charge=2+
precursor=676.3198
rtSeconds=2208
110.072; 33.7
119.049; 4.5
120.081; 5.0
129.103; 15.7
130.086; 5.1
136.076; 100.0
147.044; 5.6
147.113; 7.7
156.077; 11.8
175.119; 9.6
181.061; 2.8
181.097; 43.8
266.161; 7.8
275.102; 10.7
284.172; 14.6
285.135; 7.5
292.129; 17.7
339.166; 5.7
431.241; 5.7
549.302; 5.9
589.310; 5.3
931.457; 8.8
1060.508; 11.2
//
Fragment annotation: 136.08 = imm(Y), 110.07 = imm(H), 292.13 = b2, 129.10 = y1-H2O, 284.17 = y2, 1060.51 = y10, 275.10 = b2-NH3, 931.46 = y9, 266.16 = y2-H2O, 147.11 = y1, 285.14 = internal-FH, 431.24 = y3, 589.31 = y5, 130.09 = y1-NH3, 120.08 = imm(F)
Candidates:
1) YQEGGVESAFHK (99%)
Modifications: none
Elemental formula: C60H86N16O20
Calculated mass: 1350.6204 Da
Precursor error: +3.4 ppm
Explained intensity: 74%
Precursor neutral mass: 1350.625 Da

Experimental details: Material from Equus caballus was analysed. Experimental condition: material: synovial fluid; extract: ProteoMiner depleted. Digestion protease: trypsin. The spectra were recorded on Q Exactive.